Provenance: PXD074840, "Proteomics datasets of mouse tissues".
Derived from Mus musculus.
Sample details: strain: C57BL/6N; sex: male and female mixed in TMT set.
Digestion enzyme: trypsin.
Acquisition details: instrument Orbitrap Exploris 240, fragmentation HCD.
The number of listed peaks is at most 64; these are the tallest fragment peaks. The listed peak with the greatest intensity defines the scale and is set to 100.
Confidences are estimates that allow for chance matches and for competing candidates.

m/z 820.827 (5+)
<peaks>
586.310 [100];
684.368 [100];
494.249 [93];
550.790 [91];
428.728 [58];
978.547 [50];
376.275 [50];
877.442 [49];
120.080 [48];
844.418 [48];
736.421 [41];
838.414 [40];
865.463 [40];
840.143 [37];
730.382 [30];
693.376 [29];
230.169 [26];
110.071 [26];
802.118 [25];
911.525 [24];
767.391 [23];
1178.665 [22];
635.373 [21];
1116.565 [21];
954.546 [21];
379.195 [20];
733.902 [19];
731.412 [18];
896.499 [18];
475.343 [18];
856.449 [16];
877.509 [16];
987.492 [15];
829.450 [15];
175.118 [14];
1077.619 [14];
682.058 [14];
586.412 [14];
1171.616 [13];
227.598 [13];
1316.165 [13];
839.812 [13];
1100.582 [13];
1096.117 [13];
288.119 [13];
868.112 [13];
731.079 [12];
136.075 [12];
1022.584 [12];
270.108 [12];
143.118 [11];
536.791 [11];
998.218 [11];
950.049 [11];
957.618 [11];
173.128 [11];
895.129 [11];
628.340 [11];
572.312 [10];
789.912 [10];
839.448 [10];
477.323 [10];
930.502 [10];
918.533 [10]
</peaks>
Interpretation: [+229.1629]-MK[+229.1629]PEFESAAEVLHGDAESSGVLAAVDATVNEALAGR
Confidence in the match: probable
PTMs: a TMT 6/10/11-plex tag on the N-terminus and a TMT 6/10/11-plex tag on K2 | Calculated mass: 4099.0938 Da | Matched intensity: 20% | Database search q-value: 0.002 | Protein: Protein disulfide-isomerase A5 (Pdia5, Q921X9) | Residues: 309-344 | Protein's organism: Mus musculus | Neutral mass: 4099.099 Da | Order taken from the database: M1-E10, L12-E17, S18-G20, L22-V25, D26-A27, N30-G35
Peaks accounted for:
| m/z | ion |
|---|---|
| 175.118 | y1 |
| 730.382 | y7 |
| 829.450 | y8 |
| 930.502 | y9 |
| 1116.565 | y11 |
| 789.912 | b10 2+ |
| 839.448 | b11 2+ |
| 767.391 | b17 3+ |
| 844.418 | b20 3+ |
| 877.442 | b21 3+ |
| 110.071 | Imm-H |
| 120.080 | Imm-F |
| 230.169 | whole tag |